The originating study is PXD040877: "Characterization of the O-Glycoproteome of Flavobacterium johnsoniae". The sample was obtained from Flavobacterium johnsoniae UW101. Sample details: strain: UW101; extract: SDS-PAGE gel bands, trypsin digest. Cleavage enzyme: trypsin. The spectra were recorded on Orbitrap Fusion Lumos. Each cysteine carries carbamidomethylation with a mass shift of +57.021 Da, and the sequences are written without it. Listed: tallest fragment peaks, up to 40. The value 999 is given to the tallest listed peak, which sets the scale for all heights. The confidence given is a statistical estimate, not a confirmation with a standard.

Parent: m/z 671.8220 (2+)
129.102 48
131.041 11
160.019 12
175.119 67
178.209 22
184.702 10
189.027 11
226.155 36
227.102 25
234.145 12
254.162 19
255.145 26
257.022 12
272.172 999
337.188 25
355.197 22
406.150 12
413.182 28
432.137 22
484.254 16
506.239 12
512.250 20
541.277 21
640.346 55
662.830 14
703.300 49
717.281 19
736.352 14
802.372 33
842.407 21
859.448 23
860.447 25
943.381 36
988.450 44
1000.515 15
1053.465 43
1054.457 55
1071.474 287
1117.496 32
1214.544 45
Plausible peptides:
  KPEWVSDNDPR - 99%
Elemental formula: C58H87N17O20
Theoretical neutral mass: 1341.6313 Da
Mass error: -1.4 ppm
Intensity explained: 86%
Cleavages seen: 8 of 10
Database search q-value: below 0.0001
Precursor neutral mass: 1341.629 Da
Residues the ladder does not order: S6-D7, N8-D9
Peak identities: y2 = 272.172, b9 = 1071.474, y1 = 175.119, b5 = 640.346, b9-NH3 = 1054.457, y6 = 703.300, y10 = 1214.544, y8 = 988.450, b9-H2O = 1053.465, b2 = 226.155, y7 = 802.372, y9 = 1117.496, PEW internal = 413.182, y2-NH3 = 255.145, PE internal = 227.102, b3-H2O = 337.188, SDND internal = 432.137, b3 = 355.197, b7 = 842.407, b4 = 541.277, PEWV internal = 512.250, y2-H2O = 254.162